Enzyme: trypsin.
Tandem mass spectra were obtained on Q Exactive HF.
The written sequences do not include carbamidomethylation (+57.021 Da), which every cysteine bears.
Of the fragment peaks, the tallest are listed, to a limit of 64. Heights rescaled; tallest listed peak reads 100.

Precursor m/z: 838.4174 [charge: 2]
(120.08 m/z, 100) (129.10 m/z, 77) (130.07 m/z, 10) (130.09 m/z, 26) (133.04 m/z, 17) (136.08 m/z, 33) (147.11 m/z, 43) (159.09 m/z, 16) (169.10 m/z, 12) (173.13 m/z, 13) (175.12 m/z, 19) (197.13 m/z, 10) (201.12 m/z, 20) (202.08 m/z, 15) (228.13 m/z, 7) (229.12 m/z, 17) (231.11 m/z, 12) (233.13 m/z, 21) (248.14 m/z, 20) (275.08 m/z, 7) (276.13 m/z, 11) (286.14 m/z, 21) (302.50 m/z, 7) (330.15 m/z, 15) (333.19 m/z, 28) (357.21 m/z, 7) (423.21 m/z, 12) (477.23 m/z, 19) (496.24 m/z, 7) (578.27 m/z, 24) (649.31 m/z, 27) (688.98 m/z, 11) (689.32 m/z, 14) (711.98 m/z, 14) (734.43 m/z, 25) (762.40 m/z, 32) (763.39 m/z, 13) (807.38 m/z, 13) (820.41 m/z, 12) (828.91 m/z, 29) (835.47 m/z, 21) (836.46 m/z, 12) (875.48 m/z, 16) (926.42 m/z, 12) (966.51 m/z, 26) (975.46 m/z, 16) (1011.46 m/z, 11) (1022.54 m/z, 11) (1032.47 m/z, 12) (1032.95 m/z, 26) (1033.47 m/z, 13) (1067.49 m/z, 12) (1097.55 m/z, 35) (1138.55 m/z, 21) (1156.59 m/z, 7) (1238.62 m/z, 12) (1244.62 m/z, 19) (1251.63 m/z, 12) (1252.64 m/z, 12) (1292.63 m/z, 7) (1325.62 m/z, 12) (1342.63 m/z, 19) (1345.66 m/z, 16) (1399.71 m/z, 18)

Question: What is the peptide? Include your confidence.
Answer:
- TAGTTFMMTPYVVTR, 90%

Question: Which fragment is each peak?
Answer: 120.08 (imm(F)), 136.08 (imm(Y)), 175.12 (y1), 734.43 (y6), 835.47 (y7), 966.51 (y8), 1097.55 (y9), 1244.62 (y10), 1345.66 (y11)

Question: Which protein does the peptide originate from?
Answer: Stress-activated protein kinase JNK (A0A7M7IL70), residues 182 to 196 (shared; other genes: 1).